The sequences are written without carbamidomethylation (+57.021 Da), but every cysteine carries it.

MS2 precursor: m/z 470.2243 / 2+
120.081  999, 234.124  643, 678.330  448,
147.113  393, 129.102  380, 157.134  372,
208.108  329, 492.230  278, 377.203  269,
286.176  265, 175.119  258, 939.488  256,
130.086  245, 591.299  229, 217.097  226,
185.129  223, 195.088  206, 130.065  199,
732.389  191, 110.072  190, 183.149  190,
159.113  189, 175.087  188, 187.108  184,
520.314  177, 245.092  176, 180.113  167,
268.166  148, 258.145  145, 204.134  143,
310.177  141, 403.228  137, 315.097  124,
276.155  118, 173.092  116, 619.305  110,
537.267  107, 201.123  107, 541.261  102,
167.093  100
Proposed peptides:
1. NFSVDTEK (prob. 99%)
Mods: none
Elemental formula: C40H62N10O16
Precursor error: -0.5 ppm
From protein: non-specific serine/threonine protein kinase (LOC118267370, A0A9R0D1W0)
Neutral mass: 938.434 Da
Stretches of unproven order: N1-F2
Labelled peaks: Imm-F 120.081, a_2 234.124, y_6 678.330, y_1 147.113, y_1-H2O 129.102, y_4 492.230, y_3 377.203, y_1-NH3 130.086, y_5 591.299, int SV-CO 159.113, int SV 187.108, b_2-NH3 245.092, y_2-H2O 258.145, y_2 276.155

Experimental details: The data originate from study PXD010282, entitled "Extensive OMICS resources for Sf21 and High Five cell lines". Species listed for the study: Spodoptera frugiperda and Trichoplusia ni. Experimental condition: strain: Sf21; material: cells; extract: tryptic peptides, high pH reversed-phase prefractionated; method: MaxQuant Andromeda peak list, HCD FTMS. Peptides were produced with trypsin as the protease. Peaks come from MaxQuant's processed lists, in which most multiply charged fragments are given as 1+.